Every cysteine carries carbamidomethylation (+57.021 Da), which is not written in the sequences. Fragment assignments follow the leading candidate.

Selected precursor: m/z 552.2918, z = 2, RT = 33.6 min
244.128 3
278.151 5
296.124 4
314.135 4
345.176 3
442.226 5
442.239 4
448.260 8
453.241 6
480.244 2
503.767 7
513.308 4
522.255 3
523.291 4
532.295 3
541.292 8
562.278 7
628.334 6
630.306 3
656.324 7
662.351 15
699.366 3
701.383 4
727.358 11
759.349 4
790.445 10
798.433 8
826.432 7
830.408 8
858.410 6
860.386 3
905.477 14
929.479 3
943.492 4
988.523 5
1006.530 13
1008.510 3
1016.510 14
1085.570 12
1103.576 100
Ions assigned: 278.151 -> y2; 296.124 -> b3-H2O; 314.135 -> b3; 345.176 -> int(TDK); 442.226 -> b4; 448.260 -> y4; 453.241 -> y8²⁺; 503.767 -> y9²⁺; 523.291 -> b5-H2O; 541.292 -> b5; 656.324 -> b6; 662.351 -> y6; 699.366 -> a7; 727.358 -> b7; 790.445 -> y7; 798.433 -> a8; 826.432 -> b8; 905.477 -> y8; 988.523 -> y9-H2O; 1006.530 -> y9; 1103.576 -> p
Proposed peptides:
1) PTDKVDAVMK, probability 0.99
Mods: none
Formula: C47H82N12O16S
Mass error: -0.2 ppm
Bonds covered: 8 of 9
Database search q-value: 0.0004
Source protein: DUF885 domain-containing protein (CCNA_03382, A0A0H3CCY9)
Residues: 178-187
Species: Caulobacter vibrioides
Observed mass: 1102.569 Da
Order taken from the database: M9-K10

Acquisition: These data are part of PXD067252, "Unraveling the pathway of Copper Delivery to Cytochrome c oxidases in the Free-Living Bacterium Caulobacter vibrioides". This sample is of Caulobacter vibrioides NA1000 origin. Conditions of this sample: strain: NA1000; material: whole cells. The proteins were cleaved with trypsin. MS/MS acquired on timsTOF Pro.